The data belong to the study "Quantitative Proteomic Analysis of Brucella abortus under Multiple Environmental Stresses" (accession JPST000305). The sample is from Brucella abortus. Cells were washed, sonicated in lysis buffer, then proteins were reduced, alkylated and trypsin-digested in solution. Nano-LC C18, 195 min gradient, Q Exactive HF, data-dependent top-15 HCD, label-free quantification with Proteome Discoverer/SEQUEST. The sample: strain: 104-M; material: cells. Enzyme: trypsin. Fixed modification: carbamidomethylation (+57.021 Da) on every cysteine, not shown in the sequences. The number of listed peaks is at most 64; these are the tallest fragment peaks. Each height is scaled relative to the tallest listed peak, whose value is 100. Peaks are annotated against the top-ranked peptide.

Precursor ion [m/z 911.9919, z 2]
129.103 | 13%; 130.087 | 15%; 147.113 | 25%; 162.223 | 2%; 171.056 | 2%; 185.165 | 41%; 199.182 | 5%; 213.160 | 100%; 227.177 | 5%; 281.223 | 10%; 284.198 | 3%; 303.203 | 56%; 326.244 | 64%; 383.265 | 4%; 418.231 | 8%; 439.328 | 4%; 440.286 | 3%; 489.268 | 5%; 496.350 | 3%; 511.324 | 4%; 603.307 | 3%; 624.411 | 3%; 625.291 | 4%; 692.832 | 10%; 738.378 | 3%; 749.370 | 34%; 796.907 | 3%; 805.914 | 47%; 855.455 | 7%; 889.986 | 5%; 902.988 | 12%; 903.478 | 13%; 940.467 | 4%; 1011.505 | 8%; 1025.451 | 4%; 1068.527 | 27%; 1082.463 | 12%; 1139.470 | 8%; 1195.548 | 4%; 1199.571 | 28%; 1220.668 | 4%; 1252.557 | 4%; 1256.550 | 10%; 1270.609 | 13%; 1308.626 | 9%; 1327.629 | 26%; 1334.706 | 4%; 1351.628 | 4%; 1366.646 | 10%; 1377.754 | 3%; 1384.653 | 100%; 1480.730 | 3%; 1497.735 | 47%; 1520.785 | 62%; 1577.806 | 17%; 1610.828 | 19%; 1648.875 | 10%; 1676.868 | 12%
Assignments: no assignments
Interpretation: unidentified